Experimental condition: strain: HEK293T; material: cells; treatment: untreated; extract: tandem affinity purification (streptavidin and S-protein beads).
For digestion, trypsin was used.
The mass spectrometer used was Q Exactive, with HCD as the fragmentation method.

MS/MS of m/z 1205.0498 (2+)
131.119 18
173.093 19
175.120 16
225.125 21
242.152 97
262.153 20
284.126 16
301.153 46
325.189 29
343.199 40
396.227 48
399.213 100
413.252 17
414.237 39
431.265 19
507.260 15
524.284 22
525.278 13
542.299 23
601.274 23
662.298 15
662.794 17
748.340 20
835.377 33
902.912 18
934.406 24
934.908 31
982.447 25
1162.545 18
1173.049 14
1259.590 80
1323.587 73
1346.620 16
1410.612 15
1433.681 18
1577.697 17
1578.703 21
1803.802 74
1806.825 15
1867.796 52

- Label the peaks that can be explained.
  175.120 y1, 262.153 y2, 399.213 y3, 601.274 y5, 748.340 y6, 835.377 y7, 982.447 y8, 1323.587 y11, 662.298 y11++, 1410.612 y12, 1867.796 y17, 934.406 y17++, 242.152 b2, 343.199 b3, 414.237 b4, 542.299 b5, 1259.590 y11-CH4SO, 1346.620 y12-CH4SO, 1803.802 y17-CH4SO, 225.125 b2-NH3, 325.189 b3-H2O, 396.227 b4-H2O, 524.284 b5-H2O, 1173.049 precursor-CH4SO++, 173.093 int TA, 284.126 int PEG, 301.153 int QTA, 934.908 y17++ isotope

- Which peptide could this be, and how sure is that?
  LQTAQPEGSSSPPM(+15.99)FSFSDHSR (firm, 99%)

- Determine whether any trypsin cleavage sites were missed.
  It has none.